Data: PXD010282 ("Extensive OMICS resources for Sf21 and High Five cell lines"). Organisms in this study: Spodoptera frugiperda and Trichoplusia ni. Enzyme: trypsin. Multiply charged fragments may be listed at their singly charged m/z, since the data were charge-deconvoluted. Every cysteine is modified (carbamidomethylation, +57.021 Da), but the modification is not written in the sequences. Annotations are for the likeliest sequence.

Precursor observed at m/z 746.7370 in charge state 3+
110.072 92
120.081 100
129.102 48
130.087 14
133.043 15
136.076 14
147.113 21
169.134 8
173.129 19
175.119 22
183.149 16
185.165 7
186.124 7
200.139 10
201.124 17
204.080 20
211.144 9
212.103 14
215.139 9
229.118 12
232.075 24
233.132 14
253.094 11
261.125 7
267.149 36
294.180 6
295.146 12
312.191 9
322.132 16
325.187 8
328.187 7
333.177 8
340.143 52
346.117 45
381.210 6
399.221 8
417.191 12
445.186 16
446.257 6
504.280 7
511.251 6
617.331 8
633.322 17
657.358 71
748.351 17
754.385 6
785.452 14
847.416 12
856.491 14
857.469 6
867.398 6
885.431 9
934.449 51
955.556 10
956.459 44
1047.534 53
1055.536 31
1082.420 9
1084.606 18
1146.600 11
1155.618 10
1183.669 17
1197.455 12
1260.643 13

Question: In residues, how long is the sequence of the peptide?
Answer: 21 residues long.

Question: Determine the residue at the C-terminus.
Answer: Lysine (K).

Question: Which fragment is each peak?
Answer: y1 +K (147.113) | y3 +GE (333.177) | y4 +I (446.257) | y6 +PN (657.358) | y7 +K (785.452) | y8 +A (856.491) | y9 +V (955.556) | y10 +E (1084.606) | y11 +V (1183.669) | b3 +MAH (340.143) | b8 (885.431) | b9 +A (956.459) | b10 +V (1055.536) | y1-H2O (129.102) | y1-NH3 (130.087) | b3-H2O (322.132) | b6-H2O (633.322) | int(PI-CO) (183.149) | int(AK) (200.139) | int(VE-CO) (201.124) | int(PI) (211.144) | int(PN) (212.103) | int(IT) (215.139) | int(VE) (229.118) | int(PIT-H2O) (294.180) | int(PIT) (312.191) | int(PNI) (325.187) | int(VVE) (328.187) | int(PITS) (399.221) | int(PNIGE) (511.251) | int(PITSFA) (617.331) | Imm-H (110.072) | Imm-F (120.081)

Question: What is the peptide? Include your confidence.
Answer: MAHPITSFAVVEVAKPNIGEK
Est. probability: 99%